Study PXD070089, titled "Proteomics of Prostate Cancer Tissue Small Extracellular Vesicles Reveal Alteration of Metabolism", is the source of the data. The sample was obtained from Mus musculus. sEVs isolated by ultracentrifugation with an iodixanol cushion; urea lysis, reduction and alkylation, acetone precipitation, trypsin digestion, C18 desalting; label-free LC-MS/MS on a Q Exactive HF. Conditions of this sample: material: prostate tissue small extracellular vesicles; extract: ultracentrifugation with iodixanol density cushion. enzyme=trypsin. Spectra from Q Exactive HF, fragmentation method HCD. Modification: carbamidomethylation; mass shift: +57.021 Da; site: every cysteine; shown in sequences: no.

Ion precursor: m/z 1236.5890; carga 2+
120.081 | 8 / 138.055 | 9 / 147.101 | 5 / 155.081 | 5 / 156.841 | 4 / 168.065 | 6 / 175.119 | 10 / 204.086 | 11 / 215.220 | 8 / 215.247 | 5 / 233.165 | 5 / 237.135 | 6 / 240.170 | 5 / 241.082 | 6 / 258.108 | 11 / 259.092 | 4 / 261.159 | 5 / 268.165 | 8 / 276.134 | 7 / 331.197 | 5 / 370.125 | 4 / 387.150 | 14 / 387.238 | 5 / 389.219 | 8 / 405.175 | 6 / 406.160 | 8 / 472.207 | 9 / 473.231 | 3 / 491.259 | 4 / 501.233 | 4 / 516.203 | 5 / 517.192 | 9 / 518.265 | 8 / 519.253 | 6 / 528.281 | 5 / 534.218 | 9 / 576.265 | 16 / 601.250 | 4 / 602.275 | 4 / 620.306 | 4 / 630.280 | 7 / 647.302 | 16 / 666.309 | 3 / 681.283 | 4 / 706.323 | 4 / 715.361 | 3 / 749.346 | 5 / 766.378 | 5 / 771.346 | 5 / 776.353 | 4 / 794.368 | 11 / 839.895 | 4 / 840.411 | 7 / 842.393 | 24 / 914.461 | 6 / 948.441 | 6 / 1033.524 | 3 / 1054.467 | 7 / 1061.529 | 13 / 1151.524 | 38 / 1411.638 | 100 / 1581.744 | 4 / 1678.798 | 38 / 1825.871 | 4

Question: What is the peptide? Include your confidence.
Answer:
#1 LFQEEFPGIPYPPDAAVECHR: 0.99

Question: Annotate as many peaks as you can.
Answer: 1411.64 is y12+; 1151.52 is y10+; 1678.80 is y15+; 842.39 is y7+; 576.27 is y10++; 647.30 is b5+; 387.15 is internal QEE; 1061.53 is b9+; 794.37 is b6+; 258.11 is internal QE; 175.12 is y1+; 472.21 is y3+; 534.22 is internal FQEE; 120.08 is imm. F; 268.17 is internal PGI; 389.22 is b3+; 406.16 is internal EEF; 518.27 is b4+; 276.13 is internal FQ; 630.28 is b5-NH3+; 1054.47 is y9+; 241.08 is internal EE-H2O; 948.44 is b8+; 405.18 is internal FQE; 261.16 is b2+; 528.28 is internal PGIPY; 766.38 is a6+; 233.17 is a2+; 155.08 is internal PG; 1825.87 is y16+; 1581.74 is y14+; 601.25 is y4+; 839.90 is y15++; 259.09 is internal EE; 501.23 is b4-NH3+; 776.35 is b6-H2O+; 706.32 is y12++

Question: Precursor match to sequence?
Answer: The expected m/z is 1236.5863, making the error +2.2 ppm.